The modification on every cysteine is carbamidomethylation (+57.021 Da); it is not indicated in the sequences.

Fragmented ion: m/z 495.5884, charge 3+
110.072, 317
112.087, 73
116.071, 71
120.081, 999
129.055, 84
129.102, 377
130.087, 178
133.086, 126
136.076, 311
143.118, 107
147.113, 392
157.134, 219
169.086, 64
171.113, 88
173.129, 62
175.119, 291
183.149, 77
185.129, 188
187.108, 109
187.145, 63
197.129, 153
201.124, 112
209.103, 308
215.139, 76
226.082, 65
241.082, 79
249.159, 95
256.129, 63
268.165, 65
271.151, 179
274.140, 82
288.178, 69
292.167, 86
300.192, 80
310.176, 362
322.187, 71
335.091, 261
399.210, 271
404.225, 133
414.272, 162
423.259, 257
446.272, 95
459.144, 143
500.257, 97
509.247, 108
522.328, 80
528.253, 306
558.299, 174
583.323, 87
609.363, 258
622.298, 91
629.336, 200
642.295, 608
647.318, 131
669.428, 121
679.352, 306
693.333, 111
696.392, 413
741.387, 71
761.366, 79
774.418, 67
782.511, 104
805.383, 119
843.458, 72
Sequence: RNQENFSSVLYK, 99%
Formula: C65H101N19O21
Error: +1.0 ppm
Explained intensity: 51%
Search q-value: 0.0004
Precursor neutral mass: 1483.743 Da
Order not shown by the fragments: R1-N2
Peak labels: 120.081 = imm(F) | 642.295 = b5 | 696.392 = y6 | 147.113 = y1 | 129.102 = y1-H2O | 310.176 = y2 | 136.076 = imm(Y) | 528.253 = b4 | 399.210 = b3 | 609.363 = y5 | 423.259 = y3 | 271.151 = b2 | 130.087 = y1-NH3 | 187.108 = int(SV) | 500.257 = a4 | 292.167 = y2-H2O | 274.140 = int(SSV) | 522.328 = y4 | 300.192 = int(SVL) | 112.087 = imm(R-NH3) | 843.458 = y7 | 256.129 = int(SSV-H2O)

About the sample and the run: Organisms in this study: Homo sapiens and Mus musculus. Experimental condition: strain: C2 myotubes; material: myotube lysate pull-down eluate (gel band). The enzyme used for digestion was trypsin. Instrument for these spectra: Q Exactive. Note that fragments of known charge are reported as if singly charged.